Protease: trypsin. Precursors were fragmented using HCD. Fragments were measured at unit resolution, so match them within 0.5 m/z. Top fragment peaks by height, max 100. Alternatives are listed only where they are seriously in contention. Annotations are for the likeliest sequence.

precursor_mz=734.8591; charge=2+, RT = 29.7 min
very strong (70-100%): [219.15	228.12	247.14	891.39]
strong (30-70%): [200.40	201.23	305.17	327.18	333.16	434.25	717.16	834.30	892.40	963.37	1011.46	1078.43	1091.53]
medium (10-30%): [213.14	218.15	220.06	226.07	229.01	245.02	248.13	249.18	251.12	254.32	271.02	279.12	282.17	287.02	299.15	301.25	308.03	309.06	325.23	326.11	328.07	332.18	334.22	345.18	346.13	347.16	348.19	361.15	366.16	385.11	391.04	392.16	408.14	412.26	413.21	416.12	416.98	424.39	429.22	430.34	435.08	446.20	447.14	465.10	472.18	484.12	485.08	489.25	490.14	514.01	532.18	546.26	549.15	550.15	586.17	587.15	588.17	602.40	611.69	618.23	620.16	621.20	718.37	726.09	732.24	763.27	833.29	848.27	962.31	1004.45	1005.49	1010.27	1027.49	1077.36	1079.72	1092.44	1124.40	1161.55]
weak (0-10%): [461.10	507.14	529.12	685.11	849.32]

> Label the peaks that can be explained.
219.15 a2, 247.14 b2, 446.20 y8^2, 447.14 b4-H2O, 465.10 b4, 489.25 y4, 490.14 y4 isotope, 546.26 y10^2, 618.23 y5, 726.09 precursor-H2O^2, 834.30 y7, 891.39 y8, 892.40 y8 isotope, 1004.45 y9, 1005.49 y9 isotope, 1091.53 y10, 1092.44 y10 isotope

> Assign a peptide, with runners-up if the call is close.
- VFMSIGSEEGREK | 99%

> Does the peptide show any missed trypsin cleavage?
Missed after R11; count 1.